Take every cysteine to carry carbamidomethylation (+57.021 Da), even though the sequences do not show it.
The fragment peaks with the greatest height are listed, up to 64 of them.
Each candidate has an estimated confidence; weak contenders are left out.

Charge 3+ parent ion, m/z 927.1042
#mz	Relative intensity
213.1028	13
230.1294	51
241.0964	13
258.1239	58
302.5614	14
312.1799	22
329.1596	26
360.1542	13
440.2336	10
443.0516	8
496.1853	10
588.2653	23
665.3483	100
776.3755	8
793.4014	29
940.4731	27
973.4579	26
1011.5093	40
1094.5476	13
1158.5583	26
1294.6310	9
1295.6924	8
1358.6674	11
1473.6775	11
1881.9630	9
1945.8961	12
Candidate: WAASDFGVPDFLDSLM[+15.9949]AFQPQQHR
Est. probability: 99%
Calculated mass: 2778.2860 Da
Precursor mass error: +1.7 ppm
Matched intensity: 86%
Residues whose order the peaks leave open: W1-A2, S4-V8, P9-L12, S14-L15, P20-Q21, H23-R24
Peak identities: a(2)+ (230.1294), b(2)+ (258.1239), y(2)+ (312.1799), b(3)+ (329.1596), internal-PDF (360.1542), y(3)+ (440.2336), internal-PDFLD (588.2653), y(5)+ (665.3483), y(6)-NH3+ (776.3755), y(6)+ (793.4014), y(7)+ (940.4731), y(16)++ (973.4579), y(8)+ (1011.5093), y(9)-CH4SO+ (1094.5476), y(9)+ (1158.5583), y(11)+ (1358.6674), y(12)+ (1473.6775), y(16)+ (1945.8961)

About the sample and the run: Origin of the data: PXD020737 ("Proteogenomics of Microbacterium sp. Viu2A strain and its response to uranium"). The sample was prepared from Microbacterium sp. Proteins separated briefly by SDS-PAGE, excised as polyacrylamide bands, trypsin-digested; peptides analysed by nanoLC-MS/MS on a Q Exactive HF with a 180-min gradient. The enzyme used for digestion was trypsin. The data come from Q Exactive HF.